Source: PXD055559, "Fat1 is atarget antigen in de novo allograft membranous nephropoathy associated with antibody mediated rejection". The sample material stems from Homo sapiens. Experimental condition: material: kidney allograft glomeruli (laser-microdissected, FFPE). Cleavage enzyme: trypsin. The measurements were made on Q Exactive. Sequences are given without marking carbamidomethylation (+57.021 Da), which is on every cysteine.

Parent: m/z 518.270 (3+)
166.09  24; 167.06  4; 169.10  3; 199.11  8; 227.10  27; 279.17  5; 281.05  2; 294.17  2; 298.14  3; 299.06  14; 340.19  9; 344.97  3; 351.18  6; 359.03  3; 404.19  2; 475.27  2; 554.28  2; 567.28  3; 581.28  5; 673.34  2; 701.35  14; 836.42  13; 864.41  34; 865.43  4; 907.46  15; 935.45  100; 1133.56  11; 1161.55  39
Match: RHPYFYAPELLF
ID confidence: 99%
Alternatives: none found
Modifications: none
Calculated mass: 1551.7874 Da
Explained intensity: 90%
Bonds covered: 8 of 11
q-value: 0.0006
Protein: Albumin (ALB, P02768)
Organism: Homo sapiens
Precursor neutral mass: 1551.788 Da
Order taken from the database: R1-H2, P3-Y4, P8-E9
Fragment ions:
166.09  24 <y(1)>; 167.06  4 <?>; 169.10  3 <int AP>; 199.11  8 <int PE-28>; 227.10  27 <int PE>; 279.17  5 <y(2)>; 281.05  2 <?>; 294.17  2 <b(2)>; 298.14  3 <int APE>; 299.06  14 <?>; 340.19  9 <int PEL>; 344.97  3 <?>; 351.18  6 <b(5)^2+>; 359.03  3 <?>; 404.19  2 <?>; 475.27  2 <?>; 554.28  2 <b(4)>; 567.28  3 <?>; 581.28  5 <b(9)^2+>; 673.34  2 <?>; 701.35  14 <b(5)>; 836.42  13 <a(6)>; 864.41  34 <b(6)>; 865.43  4 <?>; 907.46  15 <a(7)>; 935.45  100 <b(7)>; 1133.56  11 <a(9)>; 1161.55  39 <b(9)>